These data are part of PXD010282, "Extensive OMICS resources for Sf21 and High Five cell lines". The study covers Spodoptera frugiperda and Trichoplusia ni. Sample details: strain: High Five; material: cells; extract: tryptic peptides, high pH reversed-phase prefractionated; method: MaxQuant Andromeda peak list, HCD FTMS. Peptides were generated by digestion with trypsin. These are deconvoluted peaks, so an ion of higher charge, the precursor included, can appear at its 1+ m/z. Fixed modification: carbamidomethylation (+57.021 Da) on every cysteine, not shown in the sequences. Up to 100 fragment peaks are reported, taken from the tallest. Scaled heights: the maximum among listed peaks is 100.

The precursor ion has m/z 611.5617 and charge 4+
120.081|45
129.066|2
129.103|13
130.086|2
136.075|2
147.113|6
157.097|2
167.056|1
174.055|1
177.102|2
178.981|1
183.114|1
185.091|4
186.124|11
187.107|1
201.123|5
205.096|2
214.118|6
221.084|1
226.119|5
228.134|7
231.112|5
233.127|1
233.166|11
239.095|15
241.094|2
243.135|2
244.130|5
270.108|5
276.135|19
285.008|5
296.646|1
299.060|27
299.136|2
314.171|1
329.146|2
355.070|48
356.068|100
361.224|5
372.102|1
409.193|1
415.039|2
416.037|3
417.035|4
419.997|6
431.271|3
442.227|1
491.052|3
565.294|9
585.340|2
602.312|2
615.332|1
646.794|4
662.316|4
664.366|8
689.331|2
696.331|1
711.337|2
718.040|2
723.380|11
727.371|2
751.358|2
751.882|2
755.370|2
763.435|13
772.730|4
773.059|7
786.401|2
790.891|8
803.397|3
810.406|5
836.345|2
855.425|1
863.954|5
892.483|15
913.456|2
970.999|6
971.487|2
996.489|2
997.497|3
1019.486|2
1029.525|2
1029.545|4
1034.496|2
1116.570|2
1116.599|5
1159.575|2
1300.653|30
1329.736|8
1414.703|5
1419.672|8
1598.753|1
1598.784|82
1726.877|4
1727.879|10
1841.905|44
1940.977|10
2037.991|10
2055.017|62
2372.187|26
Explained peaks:
immonium F: 120.081
b2: 129.066
y1-H2O: 129.103
y1-NH3: 130.086
y1: 147.113
internal PS-CO: 157.097
internal GF-CO: 177.102
internal PS: 185.091
internal NV-CO: 186.124
internal VS: 187.107
internal GF: 205.096
internal NV: 214.118
internal IN: 228.134
internal DK: 244.130
b3: 276.135
internal PSN: 299.136
internal NVD: 329.146
internal INVD: 442.227
y4: 565.294
y10++: 602.312
y5: 664.366
y19+++: 723.380
y13++: 751.358
y6: 763.435
y14-H2O++: 790.891
y15-NH3++: 855.425
y15++: 863.954
y7: 892.483
y17++: 970.999
y18-NH3++: 1019.486
b10: 1029.545
y9: 1116.570
y11: 1300.653
b14: 1414.703
y14: 1598.784
y15: 1726.877
y16: 1841.905
y17: 1940.977
y18-NH3: 2037.991
y18: 2055.017
y21: 2372.187
Shortlist:
  AGFINVDKPSNPSSHEVVSW(+31.99)IK (strong, 85%)
Modifications: dioxidation on W20
Chemical formula: C109H167N29O35
Mass error: -0.1 ppm
Share of listed intensity explained: 58%